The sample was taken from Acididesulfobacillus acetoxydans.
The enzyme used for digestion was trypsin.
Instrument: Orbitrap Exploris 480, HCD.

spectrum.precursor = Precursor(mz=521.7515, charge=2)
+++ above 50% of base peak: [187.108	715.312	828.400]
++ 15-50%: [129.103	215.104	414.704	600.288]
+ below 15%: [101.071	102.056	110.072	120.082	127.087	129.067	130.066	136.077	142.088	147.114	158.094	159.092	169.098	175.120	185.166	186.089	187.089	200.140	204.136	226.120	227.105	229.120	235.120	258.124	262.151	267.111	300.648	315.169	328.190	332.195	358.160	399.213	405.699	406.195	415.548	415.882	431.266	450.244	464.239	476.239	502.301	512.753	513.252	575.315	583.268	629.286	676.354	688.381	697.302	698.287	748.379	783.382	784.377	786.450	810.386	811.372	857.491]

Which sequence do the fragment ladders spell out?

The neutral mass is 1041.488 Da for the 2+ precursor at m/z 521.7515.

y-ion ladder, read starting at the C-terminus, from H2O plus a proton (19.018):
y1 175.120: +156.102 = R
y2 262.151: +87.031 = S
y3 399.213: +137.062 = H
y4 513.252: +114.039 = N
y5 600.288: +87.036 = S
y6 715.312: +115.024 = D
y7 828.400: +113.088 = L/I
From the final y ion to the full peptide (MH+): 214.10 = a gap, perhaps D + V

b series read N-terminus first; origin at a proton (1.007):
b2 215.104: +214.097 = a gap, perhaps D + V
b3 328.190: +113.086 = L/I

The steps fix [gap 214.097]LDSNHSR, where a mass stands for residues that they leave open. L is written for L/I.

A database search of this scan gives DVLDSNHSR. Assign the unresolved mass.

214.097 Da is DV, whose residues add up to 214.095.
Whole peptide: calculated 1041.484 Da, measured 1041.488.

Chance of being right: 0.99
Peak assignments: a2 = 187.108 | y7 = 828.400 | y6 = 715.312 | y5 = 600.288 | b2 = 215.104 | y7++ = 414.704 | y6++ = 358.160 | y4 = 513.252 | imm. H = 110.072 | y1 = 175.120 | y5++ = 300.648 | y6-NH3 = 698.287 | y3 = 399.213 | y7-NH3 = 811.372 | y8++ = 464.239 | y2 = 262.151 | y7-NH3++ = 406.195 | p-H2O++ = 512.753 | y6-H2O = 697.302 | b3 = 328.190 | int. LD = 229.120 | y1-NH3 = 158.094 | y5-NH3 = 583.268 | y7-H2O++ = 405.699 | y7-H2O = 810.386